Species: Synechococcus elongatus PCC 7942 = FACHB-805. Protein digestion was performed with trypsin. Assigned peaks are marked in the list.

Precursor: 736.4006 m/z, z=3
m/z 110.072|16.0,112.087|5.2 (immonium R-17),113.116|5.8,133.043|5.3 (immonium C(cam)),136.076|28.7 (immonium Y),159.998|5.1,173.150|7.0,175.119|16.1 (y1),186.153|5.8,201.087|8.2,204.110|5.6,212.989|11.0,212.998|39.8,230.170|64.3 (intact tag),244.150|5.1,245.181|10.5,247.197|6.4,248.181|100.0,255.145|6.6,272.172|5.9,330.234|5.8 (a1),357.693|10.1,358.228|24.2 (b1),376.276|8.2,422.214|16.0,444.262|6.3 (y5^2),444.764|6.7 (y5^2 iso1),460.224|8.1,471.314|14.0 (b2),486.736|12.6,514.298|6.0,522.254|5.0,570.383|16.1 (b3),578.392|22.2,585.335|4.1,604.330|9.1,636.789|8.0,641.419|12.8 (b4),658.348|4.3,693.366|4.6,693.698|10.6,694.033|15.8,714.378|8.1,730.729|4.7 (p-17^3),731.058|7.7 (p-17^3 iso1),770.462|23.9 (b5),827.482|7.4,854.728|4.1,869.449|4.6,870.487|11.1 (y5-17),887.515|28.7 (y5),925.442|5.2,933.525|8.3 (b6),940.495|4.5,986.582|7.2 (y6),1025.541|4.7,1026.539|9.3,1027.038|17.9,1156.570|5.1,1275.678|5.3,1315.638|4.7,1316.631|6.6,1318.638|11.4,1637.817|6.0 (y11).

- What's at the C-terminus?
  R = arginine.

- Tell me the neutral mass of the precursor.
  Neutral mass: 2206.180 Da; formula: (m/z − 1.00728) × 3.

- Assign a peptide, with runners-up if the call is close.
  {"(tmt)-QIVAEYC(cam)QVPEK(tmt)ER": "99%"}